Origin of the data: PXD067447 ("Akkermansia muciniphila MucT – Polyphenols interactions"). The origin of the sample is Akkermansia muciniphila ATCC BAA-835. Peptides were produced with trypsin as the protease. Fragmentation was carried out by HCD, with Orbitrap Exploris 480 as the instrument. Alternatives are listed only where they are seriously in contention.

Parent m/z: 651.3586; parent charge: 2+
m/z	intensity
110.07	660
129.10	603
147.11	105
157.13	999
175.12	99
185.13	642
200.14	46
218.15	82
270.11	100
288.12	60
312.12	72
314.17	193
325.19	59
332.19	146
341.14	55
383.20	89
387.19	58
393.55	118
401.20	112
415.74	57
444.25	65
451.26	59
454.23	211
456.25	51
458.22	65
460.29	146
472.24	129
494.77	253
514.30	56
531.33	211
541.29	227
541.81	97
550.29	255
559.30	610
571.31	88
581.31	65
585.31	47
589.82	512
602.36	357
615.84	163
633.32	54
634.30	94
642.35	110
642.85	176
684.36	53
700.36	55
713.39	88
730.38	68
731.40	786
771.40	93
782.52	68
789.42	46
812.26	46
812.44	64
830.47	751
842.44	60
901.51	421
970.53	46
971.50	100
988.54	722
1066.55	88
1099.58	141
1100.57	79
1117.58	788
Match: AIESAVEAAKNAK, almost certain, 99%
Modified residues: none
Molecular formula: C55H96N16O20
Calculated monoisotopic mass: 1300.6987 Da
Precursor mass error: +3.0 ppm
Matched intensity: 77%
Bond coverage: 12 of 12
Source protein: Transketolase (Amuc_0530, B2UNZ8)
Position in protein: 234-246
Protein's organism: Akkermansia muciniphila
Neutral mass: 1300.703 Da
Order not shown by the fragments: none
Peak identities:
| m/z | ion |
|---|---|
| 157.13 | a2 |
| 1117.58 | y11 |
| 731.40 | y7 |
| 830.47 | y8 |
| 988.54 | y10 |
| 185.13 | b2 |
| 559.30 | y11^2 |
| 129.10 | y1-H2O |
| 901.51 | y9 |
| 602.36 | y6 |
| 550.29 | y11-H2O^2 |
| 494.77 | y10^2 |
| 454.23 | b5-H2O |
| 531.33 | y5 |
| 314.17 | b3 |
| 642.85 | precursor-NH3^2 |
| 615.84 | y12^2 |
| 332.19 | y3 |
| 460.29 | y4 |
| 1099.58 | y11-H2O |
| 472.24 | b5 |
| 401.20 | b4 |
| 642.35 | precursor-H2O^2 |
| 147.11 | y1 |
| 270.11 | internal ESA-H2O |
| 571.31 | b6 |
| 1066.55 | b11-H2O |
| 713.39 | y7-H2O |
| 218.15 | y2 |
| 1100.57 | y11-NH3 |
| 444.25 | a5 |
| 288.12 | internal ESA |
| 451.26 | y9^2 |
| 387.19 | internal ESAV |
| 415.74 | y8^2 |
| 514.30 | y5-NH3 |
| 700.36 | b7 |
| 200.14 | y2-H2O |
| 970.53 | b10 |